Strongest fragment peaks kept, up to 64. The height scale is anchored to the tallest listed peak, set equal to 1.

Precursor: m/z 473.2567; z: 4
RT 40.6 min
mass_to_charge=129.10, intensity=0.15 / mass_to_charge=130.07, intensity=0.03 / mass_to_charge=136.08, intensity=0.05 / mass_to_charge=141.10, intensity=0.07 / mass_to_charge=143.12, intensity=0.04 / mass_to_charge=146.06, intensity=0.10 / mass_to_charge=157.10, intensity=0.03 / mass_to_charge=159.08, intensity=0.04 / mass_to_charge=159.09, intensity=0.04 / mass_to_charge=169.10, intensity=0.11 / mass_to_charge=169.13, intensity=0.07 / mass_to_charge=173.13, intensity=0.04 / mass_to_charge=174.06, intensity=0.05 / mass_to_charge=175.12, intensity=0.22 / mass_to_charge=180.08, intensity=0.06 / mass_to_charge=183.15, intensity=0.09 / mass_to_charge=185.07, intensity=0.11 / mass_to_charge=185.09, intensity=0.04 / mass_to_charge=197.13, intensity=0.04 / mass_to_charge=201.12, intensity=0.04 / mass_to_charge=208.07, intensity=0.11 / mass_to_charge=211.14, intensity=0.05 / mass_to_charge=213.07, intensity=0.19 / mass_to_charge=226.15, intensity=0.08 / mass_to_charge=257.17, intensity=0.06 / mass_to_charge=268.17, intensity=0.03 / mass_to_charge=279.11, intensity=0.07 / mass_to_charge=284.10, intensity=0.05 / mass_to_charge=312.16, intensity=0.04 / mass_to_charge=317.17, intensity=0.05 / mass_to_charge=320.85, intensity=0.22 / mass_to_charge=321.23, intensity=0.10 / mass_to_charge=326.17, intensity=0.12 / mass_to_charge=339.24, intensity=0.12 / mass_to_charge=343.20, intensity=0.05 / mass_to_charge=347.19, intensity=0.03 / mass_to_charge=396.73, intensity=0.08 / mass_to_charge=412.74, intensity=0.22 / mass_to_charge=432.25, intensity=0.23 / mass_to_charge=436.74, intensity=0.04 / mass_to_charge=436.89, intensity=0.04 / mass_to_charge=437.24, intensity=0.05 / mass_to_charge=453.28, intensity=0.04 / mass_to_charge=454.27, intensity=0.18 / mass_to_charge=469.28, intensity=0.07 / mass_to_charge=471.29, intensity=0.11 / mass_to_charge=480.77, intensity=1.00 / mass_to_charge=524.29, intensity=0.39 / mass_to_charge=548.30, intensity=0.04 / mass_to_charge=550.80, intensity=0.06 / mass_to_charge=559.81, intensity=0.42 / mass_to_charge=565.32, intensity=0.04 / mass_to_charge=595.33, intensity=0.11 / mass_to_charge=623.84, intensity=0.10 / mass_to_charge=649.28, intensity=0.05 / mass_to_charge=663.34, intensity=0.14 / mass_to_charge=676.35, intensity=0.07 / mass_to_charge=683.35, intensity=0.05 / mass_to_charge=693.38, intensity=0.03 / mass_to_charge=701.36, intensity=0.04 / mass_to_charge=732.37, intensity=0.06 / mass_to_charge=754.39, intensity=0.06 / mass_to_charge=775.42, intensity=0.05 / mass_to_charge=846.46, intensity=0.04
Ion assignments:
| m/z | ion |
|---|---|
| 480.77 | y8++ |
| 559.81 | y10++ |
| 524.29 | y9++ |
| 432.25 | y7++ |
| 320.85 | y8+++ |
| 175.12 | y1 |
| 454.27 | b4 |
| 663.34 | b13++ |
| 326.17 | internal PID |
| 339.24 | b3 |
| 595.33 | y11++ |
| 169.10 | internal PA |
| 623.84 | y12++ |
| 321.23 | b3-H2O |
| 183.15 | internal PI-CO |
| 396.73 | y6++ |
| 226.15 | b2 |
| 676.35 | y5-NH3 |
| 141.10 | internal PA-CO |
| 550.80 | y10-H2O++ |
| 754.39 | b7-H2O |
| 683.35 | b6-H2O |
| 437.24 | b4-NH3 |
| 211.14 | internal PI |
| 775.42 | y6-NH3 |
| 159.08 | internal AS |
| 846.46 | y7-NH3 |
| 185.09 | internal SP |
| 548.30 | y4-NH3 |
| 159.09 | immonium W |
| 701.36 | b6 |
| 565.32 | y4 |
| 347.19 | y5++ |
| 157.10 | internal SP-CO |
| 268.17 | internal PAV |
| 693.38 | y5 |
ID: KPIDW(kyn)GAASPAVQSFRR [high]
PTMs: oxidation to kynurenine on W5; Theoretical neutral mass: 1888.9908 Da; Precursor error: +3.7 ppm; Intensity explained: 69%; From protein: Gamma-crystallin S (CRYGS, P22914); Organism: Homo sapiens; Measured neutral mass: 1888.998 Da; Order not shown by the fragments: K1-P2, S14-R16

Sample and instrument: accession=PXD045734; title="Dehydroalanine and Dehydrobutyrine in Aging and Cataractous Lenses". The sample is from Homo sapiens. Recorded for this sample: material: lens fiber cells; extract: urea-insoluble fraction; lens region: outer nucleus. The digestion used trypsin. Fragmentation by HCD; spectra measured on Q Exactive.